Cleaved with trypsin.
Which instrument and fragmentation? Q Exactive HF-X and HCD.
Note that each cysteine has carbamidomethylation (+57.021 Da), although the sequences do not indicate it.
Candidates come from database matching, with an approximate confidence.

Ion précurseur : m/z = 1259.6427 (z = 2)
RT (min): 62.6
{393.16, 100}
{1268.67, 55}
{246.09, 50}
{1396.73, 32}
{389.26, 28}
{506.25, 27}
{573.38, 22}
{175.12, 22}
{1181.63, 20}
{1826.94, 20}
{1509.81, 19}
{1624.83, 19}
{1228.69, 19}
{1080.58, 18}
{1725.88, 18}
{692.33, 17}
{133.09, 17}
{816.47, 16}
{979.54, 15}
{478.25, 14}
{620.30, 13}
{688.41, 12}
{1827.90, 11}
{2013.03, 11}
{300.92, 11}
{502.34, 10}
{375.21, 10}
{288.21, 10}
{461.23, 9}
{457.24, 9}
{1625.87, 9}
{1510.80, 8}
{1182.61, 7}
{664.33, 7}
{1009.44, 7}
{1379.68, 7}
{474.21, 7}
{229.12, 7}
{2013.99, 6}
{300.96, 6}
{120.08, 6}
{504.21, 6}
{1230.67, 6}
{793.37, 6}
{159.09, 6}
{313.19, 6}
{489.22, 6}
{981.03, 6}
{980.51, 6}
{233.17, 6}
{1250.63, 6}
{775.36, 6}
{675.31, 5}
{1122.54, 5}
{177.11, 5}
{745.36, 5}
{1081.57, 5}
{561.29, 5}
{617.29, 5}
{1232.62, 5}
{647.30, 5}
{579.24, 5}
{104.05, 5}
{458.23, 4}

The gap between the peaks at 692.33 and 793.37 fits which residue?
Gap: 101.04 | Match: threonine (T) | Residue mass: 101.05

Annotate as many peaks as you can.
- y1 +R, 175.12
- y2 +I, 288.21
- y3 +T, 389.26
- y4 +L, 502.34
- y5 +A, 573.38
- y6 +D, 688.41
- y7 +Q, 816.47
- y8 +Y, 979.54
- y9 +T, 1080.58
- y10 +T, 1181.63
- y11 +S, 1268.67
- y12 +Q, 1396.73
- y13 +L, 1509.81
- y14 +D, 1624.83
- y15 +T, 1725.88
- y16 +T, 1826.94
- y17 +W, 2013.03
- b2 +MN, 246.09
- b3 +F, 393.16
- b4 +I, 506.25
- b5 +W, 692.33
- b6 +T, 793.37
- b8 +TD, 1009.44
- b9 +L, 1122.54
- y12-NH3, 1379.68
- b4-NH3, 489.22
- b5-NH3, 675.31
- b6-H2O, 775.36
- a4, 478.25
- p-H2O(2+), 1250.63
- internal DL, 229.12
- internal NFI, 375.21
- internal WTTD, 504.21
- internal NFIW, 561.29
- immonium M, 104.05
- immonium F, 120.08
- immonium W, 159.09

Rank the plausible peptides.
MNFIWTTDLQSTTYQDALTIR (prob. 0.90)

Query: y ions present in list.
y1, y2, y3, y4, y5, y6, y7, y8, y9, y10, y11, y12, y13, y14, y15, y16 and y17.